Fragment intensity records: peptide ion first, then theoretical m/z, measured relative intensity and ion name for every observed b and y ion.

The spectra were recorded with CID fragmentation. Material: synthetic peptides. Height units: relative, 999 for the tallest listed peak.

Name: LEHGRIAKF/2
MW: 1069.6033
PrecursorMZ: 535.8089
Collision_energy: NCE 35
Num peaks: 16
243.134 30 b2
294.181 50 y2
365.218 20 y3
380.193 80 b3
389.222 50 b7 2+
414.746 999 y7 2+
453.269 779 b8 2+
478.302 20 y4
479.267 90 y8 2+
593.315 30 b5
634.404 10 y5
691.425 150 y6
706.399 40 b6
777.437 160 b7
828.484 90 y7
905.532 20 b8

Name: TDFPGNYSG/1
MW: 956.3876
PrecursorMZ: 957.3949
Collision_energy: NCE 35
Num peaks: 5
594.252 999 y6
632.267 70 b6
741.320 360 y7
795.331 420 b7
882.363 200 b8

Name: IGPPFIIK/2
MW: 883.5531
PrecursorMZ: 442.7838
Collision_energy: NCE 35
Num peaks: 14
147.113 30 y1
171.113 60 b2
260.197 30 y2
268.166 20 b3
357.731 999 y6 2+
365.218 70 b4
373.281 20 y3
386.242 30 y7 2+
512.287 10 b5
617.402 50 y5
625.371 40 b6
714.455 240 y6
738.455 60 b7
771.476 150 y7

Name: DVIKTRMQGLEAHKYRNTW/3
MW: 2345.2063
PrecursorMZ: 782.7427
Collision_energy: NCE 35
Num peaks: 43
306.145 20 y2
328.187 20 b3
357.219 10 b6 2+
434.227 30 y6 2+
456.282 20 b4
502.757 250 y7 2+
515.279 20 b9 2+
538.275 200 y8 2+
557.329 50 b5
571.821 30 b10 2+
576.289 160 y4
602.797 30 y9 2+
636.342 120 b11 2+
659.339 40 y10 2+
671.861 90 b12 2+
687.849 80 y11 2+
713.430 60 b6
739.352 999 y5
740.390 889 b13 2+
751.879 40 y12 2+
804.438 559 b14 2+
817.399 60 y13 2+
844.471 50 b7
867.447 719 y6
885.970 70 b15 2+
895.449 90 y14 2+
945.973 270 y15 2+
964.020 110 b16 2+
972.530 90 b8
1004.506 320 y7
1010.021 599 y16 2+
1021.042 70 b17 2+
1029.551 40 b9
1066.563 370 y17 2+
1071.565 20 b18 2+
1075.543 160 y8
1116.097 10 y18 2+
1142.635 70 b10
1204.586 70 y9
1271.678 230 b11
1342.715 160 b12
1374.691 20 y11
1479.774 20 b13

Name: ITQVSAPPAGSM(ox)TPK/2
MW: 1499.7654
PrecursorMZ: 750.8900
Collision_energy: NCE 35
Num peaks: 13
343.198 30 b3
442.266 40 b4
451.226 20 y9 2+
529.298 30 b5
600.335 270 b6
636.302 20 y6
643.824 40 y13 2+
804.392 20 y8
865.478 10 b9
901.445 999 y9
972.482 120 y10
1059.514 170 y11
1158.582 40 y12

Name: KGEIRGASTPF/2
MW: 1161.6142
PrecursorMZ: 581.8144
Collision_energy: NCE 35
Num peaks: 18
263.139 999 y2
292.679 64 b5 2+
315.166 64 b3
356.709 709 b7 2+
364.187 129 y3
400.225 64 b8 2+
428.250 64 b4
451.219 419 y4
499.275 290 b10 2+
517.767 451 y10 2+
522.256 64 y5
712.410 129 b7
735.378 64 y7
799.442 64 b8
848.462 226 y8
900.490 548 b9
977.505 32 y9
1034.526 419 y10

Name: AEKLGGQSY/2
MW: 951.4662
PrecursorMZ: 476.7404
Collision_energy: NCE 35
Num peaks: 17
182.081 250 y1
201.087 340 b2
269.113 360 y2
329.182 110 b3
386.203 120 b8 2+
397.172 20 y3
441.222 40 y8 2+
442.266 260 b4
454.193 190 y4
499.287 170 b5
511.215 160 y5
556.309 40 b6
624.299 360 y6
684.367 380 b7
752.394 999 y7
771.400 390 b8
881.436 30 y8

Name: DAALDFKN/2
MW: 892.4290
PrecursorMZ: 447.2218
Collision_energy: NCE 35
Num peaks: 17
133.061 81 y1
187.071 435 b2
258.108 660 b3
261.156 81 y2
262.129 16 y4 2+
318.671 48 y5 2+
354.190 145 y6 2+
371.193 451 b4
381.195 113 b7 2+
389.708 242 y7 2+
408.224 258 y3
486.219 145 b5
523.251 999 y4
633.288 193 b6
636.335 806 y5
707.372 677 y6
761.383 370 b7

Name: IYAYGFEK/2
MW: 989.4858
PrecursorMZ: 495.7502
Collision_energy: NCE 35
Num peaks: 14
147.113 20 y1
276.155 20 y2
277.155 310 b2
348.192 70 b3
357.676 30 y6 2+
439.208 60 y7 2+
480.245 150 y4
511.255 10 b4
568.277 20 b5
643.309 150 y5
714.346 999 y6
715.345 290 b6
844.388 130 b7
877.409 130 y7

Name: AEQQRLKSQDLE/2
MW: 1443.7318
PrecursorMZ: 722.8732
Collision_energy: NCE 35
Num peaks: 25
261.145 20 y2
329.146 30 b3
363.698 10 b6 2+
376.171 40 y3
427.746 70 b7 2+
457.204 30 b4
471.262 80 b8 2+
504.230 60 y4
535.291 100 b9 2+
558.804 30 y9 2+
591.262 160 y5
592.805 999 b10 2+
613.305 430 b5
622.833 380 y10 2+
649.347 579 b11 2+
687.355 80 y11 2+
726.389 150 b6
832.441 80 y7
854.484 909 b7
941.516 90 b8
988.542 60 y8
1069.575 70 b9
1116.601 20 y9
1184.602 170 b10
1244.659 20 y10

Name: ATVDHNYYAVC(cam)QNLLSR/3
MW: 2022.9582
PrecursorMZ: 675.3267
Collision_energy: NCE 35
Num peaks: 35
244.663 10 y4 2+
262.151 350 y2
272.160 20 b3
365.714 50 y6 2+
375.235 400 y3
387.187 10 b4
445.729 430 y7 2+
482.712 110 b8 2+
488.319 220 y4
495.263 340 y8 2+
518.230 290 b9 2+
524.246 20 b5
530.782 130 y9 2+
567.764 689 b10 2+
602.362 500 y5
612.314 80 y10 2+
638.289 50 b6
647.780 370 b11 2+
711.809 250 b12 2+
730.421 569 y6
768.830 240 b13 2+
801.353 80 b7
819.396 20 y13 2+
825.372 769 b14 2+
876.910 20 y14 2+
881.914 909 b15 2+
890.451 999 y7
925.431 270 b16 2+
926.444 160 y15 2+
964.416 170 b8
989.520 200 y8
1035.453 599 b9
1060.557 90 y9
1134.521 360 b10
1294.552 40 b11

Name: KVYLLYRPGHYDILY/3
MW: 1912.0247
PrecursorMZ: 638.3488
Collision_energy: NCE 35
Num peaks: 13
182.081 20 y1
295.165 50 y2
468.787 10 b7 2+
614.353 40 b10 2+
617.402 20 b5
695.885 20 b11 2+
753.399 250 b12 2+
809.941 889 b13 2+
843.438 80 y13 2+
866.483 999 b14 2+
892.972 160 y14 2+
936.567 10 b7
977.473 10 y8

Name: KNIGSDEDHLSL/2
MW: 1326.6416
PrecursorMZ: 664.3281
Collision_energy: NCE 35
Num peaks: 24
219.134 20 y2
243.145 20 b2
332.218 20 y3
356.229 40 b3
413.251 20 b4
469.277 80 y4
498.723 939 b9 2+
500.283 30 b5
543.259 20 y10 2+
555.265 829 b10 2+
584.304 100 y5
598.781 999 b11 2+
600.281 30 y11 2+
615.310 160 b6
713.346 100 y6
744.352 70 b7
828.373 50 y7
859.379 210 b8
915.405 50 y8
972.427 220 y9
996.438 320 b9
1085.511 140 y10
1109.522 60 b10
1199.554 260 y11